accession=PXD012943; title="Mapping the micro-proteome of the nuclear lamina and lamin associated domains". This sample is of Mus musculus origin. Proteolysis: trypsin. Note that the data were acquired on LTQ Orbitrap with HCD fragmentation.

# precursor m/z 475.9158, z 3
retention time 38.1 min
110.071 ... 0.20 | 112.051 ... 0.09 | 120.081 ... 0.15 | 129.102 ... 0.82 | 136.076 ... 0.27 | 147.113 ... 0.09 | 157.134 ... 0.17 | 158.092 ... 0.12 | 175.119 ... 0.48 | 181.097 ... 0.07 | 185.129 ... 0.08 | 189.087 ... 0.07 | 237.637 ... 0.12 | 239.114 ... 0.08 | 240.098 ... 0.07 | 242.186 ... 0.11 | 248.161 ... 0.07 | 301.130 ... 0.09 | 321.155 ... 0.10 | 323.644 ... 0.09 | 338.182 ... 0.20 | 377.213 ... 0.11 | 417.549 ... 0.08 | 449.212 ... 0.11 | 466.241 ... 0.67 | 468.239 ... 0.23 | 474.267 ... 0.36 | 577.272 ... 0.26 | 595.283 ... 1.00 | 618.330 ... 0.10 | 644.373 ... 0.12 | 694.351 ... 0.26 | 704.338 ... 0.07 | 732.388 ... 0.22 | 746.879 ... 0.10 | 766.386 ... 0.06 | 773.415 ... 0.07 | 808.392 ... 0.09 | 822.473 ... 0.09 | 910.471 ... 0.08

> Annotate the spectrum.
136.076 (Y immonium), 158.092 (y1-NH3), 175.119 (y1), 189.087 (int. TS), 242.186 (b2), 321.155 (y2-NH3), 338.182 (y2), 449.212 (y3-NH3), 466.241 (y3), 577.272 (y4-H2O), 595.283 (y4), 694.351 (y5), 732.388 (b7), 808.392 (y6)

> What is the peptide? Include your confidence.
LKTSTSNVEQYR
Estimated confidence: 98%
Alternative assignments: none

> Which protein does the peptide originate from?
Nucleoprotein TPR (Tpr, F6ZDS4), residues 1029 to 1040.